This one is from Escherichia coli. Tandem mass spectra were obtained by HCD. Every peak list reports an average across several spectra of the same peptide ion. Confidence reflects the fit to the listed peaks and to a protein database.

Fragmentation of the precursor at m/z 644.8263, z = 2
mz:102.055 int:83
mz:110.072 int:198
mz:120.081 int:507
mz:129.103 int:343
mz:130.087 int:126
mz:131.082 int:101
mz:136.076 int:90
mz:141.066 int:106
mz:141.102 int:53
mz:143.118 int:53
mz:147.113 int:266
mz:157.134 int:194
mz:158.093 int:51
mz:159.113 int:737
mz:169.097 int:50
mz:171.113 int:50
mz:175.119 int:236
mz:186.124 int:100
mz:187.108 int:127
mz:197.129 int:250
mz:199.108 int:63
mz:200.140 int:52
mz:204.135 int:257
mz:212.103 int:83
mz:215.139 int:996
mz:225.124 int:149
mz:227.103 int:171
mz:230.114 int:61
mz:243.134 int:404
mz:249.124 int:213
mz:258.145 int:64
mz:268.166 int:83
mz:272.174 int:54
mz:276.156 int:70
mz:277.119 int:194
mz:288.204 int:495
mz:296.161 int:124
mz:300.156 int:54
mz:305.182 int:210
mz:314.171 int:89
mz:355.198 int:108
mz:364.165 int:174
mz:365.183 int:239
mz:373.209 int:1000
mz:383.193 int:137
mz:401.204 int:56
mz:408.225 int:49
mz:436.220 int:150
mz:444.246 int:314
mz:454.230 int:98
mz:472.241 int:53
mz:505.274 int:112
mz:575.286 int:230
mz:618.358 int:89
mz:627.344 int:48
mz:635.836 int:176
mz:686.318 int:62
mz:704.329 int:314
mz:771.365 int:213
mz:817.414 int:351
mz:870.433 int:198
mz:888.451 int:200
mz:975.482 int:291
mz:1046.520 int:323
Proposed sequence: ELASALEMAPEK - 0.99
Mods: none; Elemental formula: C55H93N13O20S; Calculated mass: 1287.6381 Da; Bonds covered: 10 of 11; Order not fixed by the main ion series: E1-L2
Peak identities:
mz:102.055 int:83 a(1)
mz:110.072 int:198 none
mz:120.081 int:507 none
mz:129.103 int:343 y(1)-H2O
mz:130.087 int:126 y(1)-NH3
mz:131.082 int:101 none
mz:136.076 int:90 none
mz:141.066 int:106 none
mz:141.102 int:53 AP-CO internal
mz:143.118 int:53 none
mz:147.113 int:266 y(1)
mz:157.134 int:194 none
mz:158.093 int:51 none
mz:159.113 int:737 none
mz:169.097 int:50 AP internal
mz:171.113 int:50 none
mz:175.119 int:236 none
mz:186.124 int:100 none
mz:187.108 int:127 none
mz:197.129 int:250 none
mz:199.108 int:63 PE-CO internal
mz:200.140 int:52 none
mz:204.135 int:257 none
mz:212.103 int:83 ASA-H2O internal
mz:215.139 int:996 a(2)
mz:225.124 int:149 b(2)-H2O
mz:227.103 int:171 PE internal
mz:230.114 int:61 ASA internal
mz:243.134 int:404 b(2)
mz:249.124 int:213 none
mz:258.145 int:64 y(2)-H2O
mz:268.166 int:83 none
mz:272.174 int:54 none
mz:276.156 int:70 y(2)
mz:277.119 int:194 none
mz:288.204 int:495 none
mz:296.161 int:124 b(3)-H2O
mz:300.156 int:54 none
mz:305.182 int:210 none
mz:314.171 int:89 b(3)
mz:355.198 int:108 y(3)-H2O
mz:364.165 int:174 none
mz:365.183 int:239 none
mz:373.209 int:1000 y(3)
mz:383.193 int:137 b(4)-H2O
mz:401.204 int:56 b(4)
mz:408.225 int:49 none
mz:436.220 int:150 y(8)-NH3 2+
mz:444.246 int:314 y(4)
mz:454.230 int:98 b(5)-H2O
mz:472.241 int:53 b(5)
mz:505.274 int:112 none
mz:575.286 int:230 y(5)
mz:618.358 int:89 none
mz:627.344 int:48 none
mz:635.836 int:176 none
mz:686.318 int:62 y(6)-H2O
mz:704.329 int:314 y(6)
mz:771.365 int:213 none
mz:817.414 int:351 y(7)
mz:870.433 int:198 y(8)-H2O
mz:888.451 int:200 y(8)
mz:975.482 int:291 y(9)
mz:1046.520 int:323 y(10)